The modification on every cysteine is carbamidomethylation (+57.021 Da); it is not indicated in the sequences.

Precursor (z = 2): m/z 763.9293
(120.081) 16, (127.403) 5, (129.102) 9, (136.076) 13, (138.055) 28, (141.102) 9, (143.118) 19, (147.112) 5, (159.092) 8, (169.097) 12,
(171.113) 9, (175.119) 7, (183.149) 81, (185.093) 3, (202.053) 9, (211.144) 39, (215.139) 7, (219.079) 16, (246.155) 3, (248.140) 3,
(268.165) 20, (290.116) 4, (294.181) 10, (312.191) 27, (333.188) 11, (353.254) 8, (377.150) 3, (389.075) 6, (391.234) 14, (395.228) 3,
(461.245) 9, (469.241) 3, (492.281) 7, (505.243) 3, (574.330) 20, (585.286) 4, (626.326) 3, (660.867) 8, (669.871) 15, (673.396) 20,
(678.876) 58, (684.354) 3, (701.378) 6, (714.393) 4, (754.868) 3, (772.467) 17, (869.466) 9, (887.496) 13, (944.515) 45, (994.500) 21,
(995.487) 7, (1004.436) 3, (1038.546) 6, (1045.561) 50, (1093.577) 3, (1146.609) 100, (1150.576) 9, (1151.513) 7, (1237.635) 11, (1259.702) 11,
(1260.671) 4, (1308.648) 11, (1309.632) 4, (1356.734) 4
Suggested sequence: VAPITTGDVVLQSAR
Conf.: 0.99
Could also be: n/a
Theoretical neutral mass: 1525.8464 Da | Error: -1.5 ppm | Intensity explained: 69% | Backbone bonds with an ion: 14 of 14 | Source protein: Lipoprotein-releasing system transmembrane protein LolC (lolC, P0ADC5) | Protein positions: 93-107 | Precursor neutral mass: 1525.844 Da | Order taken from the database: none
Annotation: 141.10: internal AP-CO | 143.12: a2+ | 169.10: internal AP | 171.11: b2+ | 175.12: y1+ | 183.15: internal PI-CO | 211.14: internal PI | 215.14: internal IT | 246.16: y2+ | 268.17: b3+ | 294.18: internal PIT-H2O | 312.19: internal PIT | 333.19: y3+ | 461.25: y4+ | 574.33: y5+ | 585.29: internal PITTGD | 669.87: y13-H2O++ | 673.40: y6+ | 678.88: y13++ | 714.39: y14++ | 772.47: y7+ | 887.50: y8+ | 944.52: y9+ | 1045.56: y10+ | 1146.61: y11+ | 1259.70: y12+ | 1356.73: y13+

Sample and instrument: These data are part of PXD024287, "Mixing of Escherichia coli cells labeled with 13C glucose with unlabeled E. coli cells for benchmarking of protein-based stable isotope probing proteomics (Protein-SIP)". The sample material stems from Escherichia coli. Sample details: strain: K-12; material: cell pellet; medium: M9 minimal medium with glucose. The protease here was trypsin. How were the spectra acquired? On Q Exactive Plus, using HCD.